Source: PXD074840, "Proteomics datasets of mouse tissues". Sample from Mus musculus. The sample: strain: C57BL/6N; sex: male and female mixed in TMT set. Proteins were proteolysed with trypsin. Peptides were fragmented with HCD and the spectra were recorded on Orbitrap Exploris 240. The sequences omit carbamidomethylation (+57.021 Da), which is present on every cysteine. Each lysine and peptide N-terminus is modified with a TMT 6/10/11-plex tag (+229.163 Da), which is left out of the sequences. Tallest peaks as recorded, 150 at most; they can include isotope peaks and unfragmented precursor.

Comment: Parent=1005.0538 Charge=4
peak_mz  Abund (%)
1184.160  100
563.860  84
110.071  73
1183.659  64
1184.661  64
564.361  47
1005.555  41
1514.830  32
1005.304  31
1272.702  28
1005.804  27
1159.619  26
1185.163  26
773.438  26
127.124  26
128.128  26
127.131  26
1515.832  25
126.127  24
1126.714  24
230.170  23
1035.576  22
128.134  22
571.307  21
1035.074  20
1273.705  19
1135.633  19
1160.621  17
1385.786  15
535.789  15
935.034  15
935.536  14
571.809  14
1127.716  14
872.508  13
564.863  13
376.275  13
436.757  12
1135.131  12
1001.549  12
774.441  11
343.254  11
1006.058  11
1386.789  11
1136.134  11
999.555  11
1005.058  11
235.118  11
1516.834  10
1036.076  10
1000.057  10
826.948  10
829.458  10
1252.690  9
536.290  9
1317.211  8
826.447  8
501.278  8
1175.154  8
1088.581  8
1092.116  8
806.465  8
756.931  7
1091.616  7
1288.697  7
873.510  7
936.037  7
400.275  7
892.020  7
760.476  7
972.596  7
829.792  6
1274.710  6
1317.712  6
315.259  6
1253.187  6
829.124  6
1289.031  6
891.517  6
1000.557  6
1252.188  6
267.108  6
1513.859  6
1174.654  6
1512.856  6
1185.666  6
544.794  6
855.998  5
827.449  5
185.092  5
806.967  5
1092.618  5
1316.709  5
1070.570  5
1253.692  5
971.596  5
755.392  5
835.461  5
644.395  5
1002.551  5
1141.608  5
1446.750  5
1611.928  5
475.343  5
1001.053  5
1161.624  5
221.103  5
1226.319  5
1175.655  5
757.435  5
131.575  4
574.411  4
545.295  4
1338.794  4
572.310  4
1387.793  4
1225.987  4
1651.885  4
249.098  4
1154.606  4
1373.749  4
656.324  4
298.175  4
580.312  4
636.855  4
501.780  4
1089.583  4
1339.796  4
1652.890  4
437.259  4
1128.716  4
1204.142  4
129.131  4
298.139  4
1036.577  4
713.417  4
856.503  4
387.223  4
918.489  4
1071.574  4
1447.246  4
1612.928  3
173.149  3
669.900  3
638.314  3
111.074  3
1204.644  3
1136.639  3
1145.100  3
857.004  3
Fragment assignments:
376.275 y1 +K
475.343 y2 +V
574.411 y3 +V
760.476 y5 +GE
1126.714 y8 +PIR
563.860 y8^2
1338.794 y10 +PD
669.900 y10^2
713.417 y11^2 +S
1512.856 y12 +S
756.931 y12^2
1611.928 y13 +V
806.465 y13^2
855.998 y14^2 +V
891.517 y15^2 +A
935.034 y16^2 +S
999.555 y17^2 +E
1035.074 y18^2 +A
1091.616 y19^2 +I
1135.131 y20^2 +S
1183.659 y21^2 +P
1252.188 y22^2 +H
1316.709 y23^2 +E
343.254 b1 +I
400.275 b2 +G
644.395 b4 +PF
773.438 b5 +E
872.508 b6 +V
1001.549 b7 +E
1088.581 b8 +S
1159.619 b9 +A
1272.702 b10 +L
1385.786 b11 +I
1514.830 b12 +E
1651.885 b13 +H
826.447 b13^2
918.489 b15^2 +PS
1174.654 y21-H2O^2
1070.570 b8-H2O
1141.608 b9-H2O
1145.100 b20-H2O^2
315.259 a1
1005.058 p^4
185.092 internal PS
235.118 internal HP
249.098 internal EH-H2O
267.108 internal EH
298.175 internal PSI
110.071 immonium H
230.170 tag ion
126.127 reporter
127.124 reporter
127.131 reporter
128.128 reporter
128.134 reporter
129.131 reporter
111.074 immonium H M+1
564.361 y8^2 M+1
564.863 y8^2 M+2
757.435 y12^2 M+1
774.441 b5 M+1
806.967 y13^2 M+1
826.948 b13^2 M+1
827.449 b13^2 M+2
856.503 y14^2 M+1
857.004 y14^2 M+2
873.510 b6 M+1
892.020 y15^2 M+1
935.536 y16^2 M+1
936.037 y16^2 M+2
1000.057 y17^2 M+1
1000.557 y17^2 M+2
1001.053 y17^2 M+3
1002.551 b7 M+1
1005.304 p^4 M+1
1005.555 p^4 M+2
1005.804 p^4 M+3
1035.576 y18^2 M+1
1036.076 y18^2 M+2
1036.577 y18^2 M+3
1071.574 b8-H2O M+1
1089.583 b8 M+1
1092.116 y19^2 M+1
1092.618 y19^2 M+2
1127.716 y8 M+1
1128.716 y8 M+2
1135.633 y20^2 M+1
1136.134 y20^2 M+2
1136.639 y20^2 M+3
1160.621 b9 M+1
1161.624 b9 M+2
1175.154 y21-H2O^2 M+1
1175.655 y21-H2O^2 M+2
1184.160 y21^2 M+1
1184.661 y21^2 M+2
1185.163 y21^2 M+3
1252.690 y22^2 M+1
1253.187 y22^2 M+2
1253.692 y22^2 M+3
1273.705 b10 M+1
1274.710 b10 M+2
1317.211 y23^2 M+1
1317.712 y23^2 M+2
1339.796 y10 M+1
1386.789 b11 M+1
1387.793 b11 M+2
1513.859 y12 M+1
1515.832 b12 M+1
1516.834 b12 M+2
1612.928 y13 M+1
1652.890 b13 M+1
Rank 1: IGPFEVESALIEHPSIAESAVVSSPDPIRGEVVK
Assignment confidence: 0.99
Next best: none found
Modified residues: only the fixed ones | Elemental formula: C175[13C]8H296N42[15N]2O56 | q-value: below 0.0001 | From protein: Acyl-coenzyme A synthetase ACSM3, mitochondrial (Acsm3, Q3UNX5) | Residues: 482-515 | Protein's organism: Mus musculus | Measured neutral mass: 4016.186 Da | Order taken from the database: P3-F4, P25-D26, P27-R29, G30-E31